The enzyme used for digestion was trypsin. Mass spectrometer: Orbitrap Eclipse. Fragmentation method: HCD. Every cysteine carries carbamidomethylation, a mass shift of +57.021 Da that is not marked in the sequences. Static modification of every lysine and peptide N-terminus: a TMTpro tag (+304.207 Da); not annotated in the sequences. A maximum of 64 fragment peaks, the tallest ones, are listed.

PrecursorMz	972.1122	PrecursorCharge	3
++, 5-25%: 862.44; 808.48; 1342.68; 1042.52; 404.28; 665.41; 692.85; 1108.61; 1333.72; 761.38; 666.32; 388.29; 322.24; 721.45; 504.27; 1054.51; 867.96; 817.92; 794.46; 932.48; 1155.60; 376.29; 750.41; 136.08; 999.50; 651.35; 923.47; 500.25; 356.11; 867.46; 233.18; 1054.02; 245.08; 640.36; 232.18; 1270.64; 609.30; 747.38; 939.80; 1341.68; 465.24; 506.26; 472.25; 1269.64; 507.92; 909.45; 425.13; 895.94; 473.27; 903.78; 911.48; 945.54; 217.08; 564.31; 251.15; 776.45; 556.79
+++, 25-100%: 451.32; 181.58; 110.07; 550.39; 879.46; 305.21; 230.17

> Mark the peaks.
110.07 Imm-H | 136.08 Imm-Y | 305.21 intact tag | 376.29 a1+ | 404.28 b1+ | 451.32 y1+ | 473.27 y6++ | 550.39 y2+ | 564.31 b2+ | 651.35 b3+ | 721.45 y4+ | 750.41 b4+ | 808.48 y5+ | 879.46 b5+ | 945.54 y6+ | 1042.52 b6+ | 1155.60 b7+ | 1269.64 b8+ | 1270.64 b8+ iso1

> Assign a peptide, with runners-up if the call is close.
1) VCSVEYINCS[+79.9663]EDEHSGNVK	very high